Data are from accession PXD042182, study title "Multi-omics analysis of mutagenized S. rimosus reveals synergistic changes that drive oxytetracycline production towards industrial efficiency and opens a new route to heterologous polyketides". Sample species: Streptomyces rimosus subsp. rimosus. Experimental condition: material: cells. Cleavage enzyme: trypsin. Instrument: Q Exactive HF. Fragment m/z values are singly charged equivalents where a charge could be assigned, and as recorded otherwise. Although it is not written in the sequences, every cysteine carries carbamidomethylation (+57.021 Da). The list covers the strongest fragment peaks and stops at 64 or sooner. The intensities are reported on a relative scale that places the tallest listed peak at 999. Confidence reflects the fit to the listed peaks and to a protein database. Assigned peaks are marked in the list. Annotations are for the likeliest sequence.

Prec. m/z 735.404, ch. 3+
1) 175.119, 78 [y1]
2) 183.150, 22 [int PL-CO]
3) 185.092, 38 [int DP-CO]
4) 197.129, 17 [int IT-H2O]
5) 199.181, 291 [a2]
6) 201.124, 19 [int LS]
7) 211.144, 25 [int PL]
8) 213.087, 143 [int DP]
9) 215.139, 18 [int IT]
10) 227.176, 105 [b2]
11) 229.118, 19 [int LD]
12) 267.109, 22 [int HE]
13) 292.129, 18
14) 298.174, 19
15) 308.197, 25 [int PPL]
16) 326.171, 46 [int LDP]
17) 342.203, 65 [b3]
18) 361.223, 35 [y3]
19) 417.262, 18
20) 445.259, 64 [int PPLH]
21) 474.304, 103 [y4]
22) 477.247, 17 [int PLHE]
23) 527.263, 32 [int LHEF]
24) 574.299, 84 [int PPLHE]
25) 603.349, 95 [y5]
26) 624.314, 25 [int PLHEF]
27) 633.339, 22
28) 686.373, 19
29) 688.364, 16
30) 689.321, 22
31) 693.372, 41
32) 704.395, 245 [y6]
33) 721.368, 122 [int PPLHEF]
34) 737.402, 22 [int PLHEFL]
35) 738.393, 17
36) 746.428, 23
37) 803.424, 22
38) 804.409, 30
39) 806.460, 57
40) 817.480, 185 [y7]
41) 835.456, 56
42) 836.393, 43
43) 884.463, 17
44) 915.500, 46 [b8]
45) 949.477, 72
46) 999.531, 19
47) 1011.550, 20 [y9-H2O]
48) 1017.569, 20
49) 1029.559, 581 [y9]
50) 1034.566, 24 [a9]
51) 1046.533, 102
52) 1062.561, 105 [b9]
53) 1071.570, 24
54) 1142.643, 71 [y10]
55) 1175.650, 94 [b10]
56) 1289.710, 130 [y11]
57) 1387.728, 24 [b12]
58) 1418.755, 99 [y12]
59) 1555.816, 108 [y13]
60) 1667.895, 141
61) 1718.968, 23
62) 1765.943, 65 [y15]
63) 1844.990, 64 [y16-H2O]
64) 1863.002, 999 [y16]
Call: LLDPPLHEFLPDITELSVR, high
Chemical formula: C102H162N24O30
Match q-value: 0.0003
Source protein: Pyruvate, phosphate dikinase (ppdK, A0ABY3Z840)
Organism: Streptomyces rimosus